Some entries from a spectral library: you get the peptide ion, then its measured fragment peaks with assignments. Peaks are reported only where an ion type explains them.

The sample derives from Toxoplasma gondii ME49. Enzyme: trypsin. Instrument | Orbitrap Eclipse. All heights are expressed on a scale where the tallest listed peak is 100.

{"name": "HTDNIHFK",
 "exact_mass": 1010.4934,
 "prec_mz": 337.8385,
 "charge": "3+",
 "mz": [84.080, 86.096, 87.055, 88.039, 110.071, 120.081, 129.102, 130.086, 147.113, 211.119, 217.082, 239.114, 251.150, 257.140, 285.135, 294.182, 336.131, 354.141, 431.240, 450.172, 451.162, 468.184, 553.274, 563.260, 581.269],
 "rel": [23, 28, 3, 4, 100, 16, 14, 9, 9, 2, 2, 8, 3, 12, 13, 7, 3, 5, 5, 5, 2, 8, 3, 2, 3],
 "assignment": ["K-NH3 immonium", "L/I immonium", "N immonium", "D immonium", "H immonium", "F immonium", "y1-H2O", "y1-NH3", "y1", "a2", "int TD", "b2", "int IH", "int HF-CO", "int HF", "y2", "b3-H2O", "b3", "y3", "b4-H2O", "b4-NH3", "b4", "a5", "b5-H2O", "b5"]}
Confidence: very strong

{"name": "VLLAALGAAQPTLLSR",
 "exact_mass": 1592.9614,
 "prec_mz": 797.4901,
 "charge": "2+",
 "mz": [175.118, 185.164, 213.159, 256.164, 298.212, 326.244, 369.249, 397.282, 440.326, 468.318, 686.421, 814.481, 885.515, 956.551, 1013.574, 1126.655, 1197.693, 1268.726, 1381.800],
 "rel": [11, 10, 18, 9, 5, 9, 7, 7, 5, 15, 23, 15, 29, 23, 100, 35, 32, 15, 8],
 "assignment": ["y1", "a2", "b2", "int LAA", "int LLA", "b3", "int LLAA", "b4", "a5", "b5", "y6", "y7", "y8", "y9", "y10", "y11", "y12", "y13", "y14"]}
Confidence: very strong

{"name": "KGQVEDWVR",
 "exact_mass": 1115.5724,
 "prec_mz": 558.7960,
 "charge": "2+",
 "mz": [84.080, 175.119, 186.124, 297.155, 457.231, 460.267, 549.789, 550.282, 575.294, 657.319, 686.321, 704.336, 803.401, 843.398, 931.461, 942.471, 971.465, 988.483],
 "rel": [29, 25, 6, 7, 5, 30, 9, 44, 11, 17, 5, 26, 32, 6, 16, 8, 7, 100],
 "assignment": ["K-NH3 immonium", "y1", "b2", "b3-NH3", "y7-H2O++", "y3", "precursor-H2O++", "precursor-NH3++", "y4", "b6", "y5-H2O", "y5", "y6", "b7", "y7", "b8", "y8-NH3", "y8"]}
Confidence: very strong